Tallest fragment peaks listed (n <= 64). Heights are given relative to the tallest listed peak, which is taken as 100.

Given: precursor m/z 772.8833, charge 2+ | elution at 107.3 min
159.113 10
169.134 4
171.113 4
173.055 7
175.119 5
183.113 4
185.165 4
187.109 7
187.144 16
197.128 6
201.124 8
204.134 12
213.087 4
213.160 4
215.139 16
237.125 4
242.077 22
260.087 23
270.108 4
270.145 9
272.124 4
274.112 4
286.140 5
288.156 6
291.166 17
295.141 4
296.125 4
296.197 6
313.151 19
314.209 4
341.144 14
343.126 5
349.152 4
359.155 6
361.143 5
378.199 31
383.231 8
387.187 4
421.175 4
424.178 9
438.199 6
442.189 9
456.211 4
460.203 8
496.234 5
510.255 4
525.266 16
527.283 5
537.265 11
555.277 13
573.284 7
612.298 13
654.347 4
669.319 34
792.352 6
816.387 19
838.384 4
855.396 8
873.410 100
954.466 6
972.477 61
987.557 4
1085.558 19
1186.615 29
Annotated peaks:
173.055 b2
183.113 internal-VT-H2O
185.165 internal-LV-CO
187.109 y2-NH3
187.144 internal-TL-CO
197.128 internal-TL-H2O
201.124 internal-VT
204.134 y2
213.160 internal-LV
215.139 internal-TL
242.077 b3-H2O
260.087 b3
270.145 internal-SVT-H2O
288.156 internal-SVT
291.166 y3
296.197 internal-VTL-H2O
314.209 internal-VTL
341.144 b4-H2O
349.152 internal-GFGS
359.155 b4
378.199 y4
442.189 b5-H2O
460.203 b5
525.266 y5
555.277 b6-H2O
573.284 b6
612.298 y6
654.347 b7-H2O
669.319 y7
816.387 y8
855.396 y9-H2O
873.410 y9
954.466 y10-H2O
972.477 y10
1085.558 y11
1186.615 y12
Top hit: GDSVTLVGFGSFSSGK
Probability correct: 0.99

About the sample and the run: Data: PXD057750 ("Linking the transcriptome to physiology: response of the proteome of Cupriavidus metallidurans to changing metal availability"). Organism of origin: Cupriavidus metallidurans CH34. Experimental condition: medium: Tris-buffered mineral salt medium with sodium gluconate. The digest was prepared with trypsin. Precursors were fragmented using HCD; instrument: Orbitrap Exploris 480.